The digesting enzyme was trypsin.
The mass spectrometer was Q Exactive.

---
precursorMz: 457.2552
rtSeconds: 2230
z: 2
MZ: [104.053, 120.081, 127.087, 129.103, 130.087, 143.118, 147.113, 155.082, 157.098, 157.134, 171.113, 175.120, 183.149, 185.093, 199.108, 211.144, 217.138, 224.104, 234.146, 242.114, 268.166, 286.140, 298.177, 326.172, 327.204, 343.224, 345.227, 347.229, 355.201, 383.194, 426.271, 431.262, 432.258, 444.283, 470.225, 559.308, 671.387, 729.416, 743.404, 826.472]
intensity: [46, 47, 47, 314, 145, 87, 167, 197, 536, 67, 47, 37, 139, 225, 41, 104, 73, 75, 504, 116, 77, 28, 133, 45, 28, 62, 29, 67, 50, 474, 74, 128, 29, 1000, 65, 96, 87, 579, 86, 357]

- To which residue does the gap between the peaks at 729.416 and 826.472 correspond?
  Peak-to-peak difference 97.056; matches proline (P), residue mass 97.053.

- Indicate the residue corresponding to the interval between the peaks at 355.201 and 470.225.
  The observed gap, 115.024, agrees with the residue mass of aspartate (D), 115.027.

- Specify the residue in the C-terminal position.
  Lysine (K)

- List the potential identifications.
  SPGLDPLSK - 99%

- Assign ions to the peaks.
  PG-CO internal = 127.087, y1-H2O = 129.103, y1-NH3 = 130.087, GL-CO internal = 143.118, y1 = 147.113, PG internal = 155.082, a2 = 157.098, GL internal = 171.113, PL-CO internal = 183.149, b2 = 185.093, PL internal = 211.144, b3-H2O = 224.104, y2 = 234.146, b3 = 242.114, PGL internal = 268.166, GLD internal = 286.140, PLS internal = 298.177, LDP internal = 326.172, a4 = 327.204, y3 = 347.229, b4 = 355.201, PGLD internal = 383.194, y4-H2O = 426.271, y4 = 444.283, b5 = 470.225, y5 = 559.308, y7 = 729.416, y8 = 826.472

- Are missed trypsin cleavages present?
  No missed cleavages.

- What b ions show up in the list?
  b2, b3, b4 and b5.

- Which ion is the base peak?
  The peak at m/z 444.283 is assigned to y4, which represents the last 4 residues (PLSK), charge 1+.